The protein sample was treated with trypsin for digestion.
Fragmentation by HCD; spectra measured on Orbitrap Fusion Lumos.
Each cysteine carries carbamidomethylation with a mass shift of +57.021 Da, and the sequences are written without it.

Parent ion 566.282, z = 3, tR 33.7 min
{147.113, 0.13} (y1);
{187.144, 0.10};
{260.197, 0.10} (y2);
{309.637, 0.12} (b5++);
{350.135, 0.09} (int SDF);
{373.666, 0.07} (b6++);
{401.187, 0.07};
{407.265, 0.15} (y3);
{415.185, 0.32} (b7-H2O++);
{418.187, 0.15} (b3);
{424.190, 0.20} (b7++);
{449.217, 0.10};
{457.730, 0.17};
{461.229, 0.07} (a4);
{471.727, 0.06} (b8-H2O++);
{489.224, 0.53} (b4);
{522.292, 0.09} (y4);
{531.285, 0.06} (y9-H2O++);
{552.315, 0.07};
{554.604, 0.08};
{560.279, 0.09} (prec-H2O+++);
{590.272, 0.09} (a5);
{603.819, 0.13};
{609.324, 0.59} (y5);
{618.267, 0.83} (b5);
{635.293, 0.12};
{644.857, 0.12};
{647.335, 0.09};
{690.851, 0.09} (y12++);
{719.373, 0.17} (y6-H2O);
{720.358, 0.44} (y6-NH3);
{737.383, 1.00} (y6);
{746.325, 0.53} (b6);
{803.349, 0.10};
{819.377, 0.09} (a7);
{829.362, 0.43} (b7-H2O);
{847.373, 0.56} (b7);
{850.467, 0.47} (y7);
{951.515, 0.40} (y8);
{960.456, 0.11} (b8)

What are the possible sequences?
RCTAEQTLQSDFLK (0.99)

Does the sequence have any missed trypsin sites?
1, namely after R1.

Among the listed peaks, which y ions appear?
y1, y2, y3, y4, y5, y6, y7, y8 and y12.

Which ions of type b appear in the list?
b3, b4, b5, b6, b7 and b8.